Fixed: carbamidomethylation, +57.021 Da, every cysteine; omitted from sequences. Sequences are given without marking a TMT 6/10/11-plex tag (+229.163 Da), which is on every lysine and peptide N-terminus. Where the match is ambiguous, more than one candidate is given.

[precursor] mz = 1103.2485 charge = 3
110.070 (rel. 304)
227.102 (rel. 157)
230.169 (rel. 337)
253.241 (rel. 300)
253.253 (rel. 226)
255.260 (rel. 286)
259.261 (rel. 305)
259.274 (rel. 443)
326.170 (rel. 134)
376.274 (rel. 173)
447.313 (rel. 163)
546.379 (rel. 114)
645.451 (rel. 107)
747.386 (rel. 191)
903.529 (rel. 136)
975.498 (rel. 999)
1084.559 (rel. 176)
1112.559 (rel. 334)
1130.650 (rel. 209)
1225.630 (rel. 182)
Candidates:
#1 IMSGELDHLPEVAFYM(+15.99)VGGIEEVVAK: probable
Modified residues: oxidation on M16
Molecular formula: C144[13C]8H241N31[15N]2O44S2
Monoisotopic mass: 3306.7286 Da
Precursor error: -1.5 ppm
Bonds covered: 10 of 25
Neutral mass: 3306.724 Da
Peaks accounted for: 376.274 y1+, 447.313 y2+, 546.379 y3+, 645.451 y4+, 903.529 y6+, 1130.650 y9+, 747.386 b5+, 975.498 b7+, 1112.559 b8+, 1225.630 b9+, 1084.559 a8+, 227.102 internal PE, 326.170 internal PEV, 110.070 imm. H, 230.169 tag ion

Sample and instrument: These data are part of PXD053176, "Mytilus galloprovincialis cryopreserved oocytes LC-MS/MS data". Source species: Mytilus galloprovincialis. Conditions of this sample: material: oocytes; multiplexed conditions: seawater control, DMSO 1.5 M, ethylene glycol 1.5 M, each cryoprotectant with flash freezing or monitored slow freezing; fraction: 5. Peptides were generated by digestion with trypsin. Spectrometer: LTQ Orbitrap Elite.